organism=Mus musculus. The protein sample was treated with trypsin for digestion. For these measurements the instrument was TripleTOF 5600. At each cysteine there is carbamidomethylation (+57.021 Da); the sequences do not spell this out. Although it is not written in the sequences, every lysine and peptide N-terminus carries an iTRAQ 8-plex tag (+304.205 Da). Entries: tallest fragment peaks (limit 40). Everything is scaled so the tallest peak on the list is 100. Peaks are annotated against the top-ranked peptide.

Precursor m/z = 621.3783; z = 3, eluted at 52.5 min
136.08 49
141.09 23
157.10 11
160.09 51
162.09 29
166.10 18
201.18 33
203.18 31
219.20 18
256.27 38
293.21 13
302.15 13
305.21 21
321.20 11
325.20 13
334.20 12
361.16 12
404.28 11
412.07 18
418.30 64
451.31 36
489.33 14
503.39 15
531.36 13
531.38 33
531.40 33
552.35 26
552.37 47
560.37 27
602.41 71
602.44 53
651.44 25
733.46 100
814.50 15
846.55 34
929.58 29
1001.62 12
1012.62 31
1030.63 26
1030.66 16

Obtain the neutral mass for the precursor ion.
The calculation (m/z − 1.00728) × 3 returns 1861.113 Da.

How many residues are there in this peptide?
Residues: 11.

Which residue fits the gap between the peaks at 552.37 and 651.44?
gap=99.07; residue=valine (V); residue mass=99.07

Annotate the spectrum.
136.08 [imm(Y)], 305.21 [whole tag], 418.30 [b1], 451.31 [y1], 503.39 [a2], 531.38 [b2], 552.37 [y2], 602.41 [b3], 651.44 [y3], 733.46 [b4], 814.50 [y4], 846.55 [b5], 929.58 [b6-H2O], 1030.63 [b7-H2O]

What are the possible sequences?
{"LLAMLTTYVTK": "confident"}

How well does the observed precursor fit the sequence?
Calculation gives m/z 621.3809, hence an error of -4.2 ppm.

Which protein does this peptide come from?
Protein C19orf12 homolog (Q8WUR0), residues 121 to 131.

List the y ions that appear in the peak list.
y1, y2, y3 and y4.

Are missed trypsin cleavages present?
Zero.